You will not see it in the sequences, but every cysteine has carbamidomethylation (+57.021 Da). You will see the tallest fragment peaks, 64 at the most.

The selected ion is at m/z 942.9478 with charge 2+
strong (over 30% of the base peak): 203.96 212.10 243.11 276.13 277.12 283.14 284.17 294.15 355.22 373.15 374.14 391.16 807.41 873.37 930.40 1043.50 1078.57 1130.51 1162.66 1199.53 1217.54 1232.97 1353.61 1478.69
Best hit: VSHTSTMEGISSFINQF (probable, 90%)
Formula: C82H125N21O28S
Mass error: +4.6 ppm
Share of listed intensity explained: 53%
Cleavages seen: 6 of 16
Measured neutral mass: 1883.881 Da
Stretches of unproven order: V1-E8, F13-N15, Q16-F17
What each peak is: y(2) = 294.15; b(8) = 873.37; b(9) = 930.40; b(10) = 1043.50; b(11) = 1130.51; b(12) = 1217.54; y(2)-H2O = 276.13; y(2)-NH3 = 277.12; y(3)-NH3 = 391.16; b(12)-H2O = 1199.53; internal NQ = 243.11

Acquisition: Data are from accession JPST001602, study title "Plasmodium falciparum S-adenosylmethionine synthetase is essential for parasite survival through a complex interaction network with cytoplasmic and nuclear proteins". Experimental condition: organism: Plasmodium falciparum; strain: NF54; extract: streptavidin pull-down of biotinylated proteins; method: nanoLC-MS/MS Orbitrap Exploris 480 DDA positive mode. Cleavage enzyme: trypsin. Fragmentation = HCD.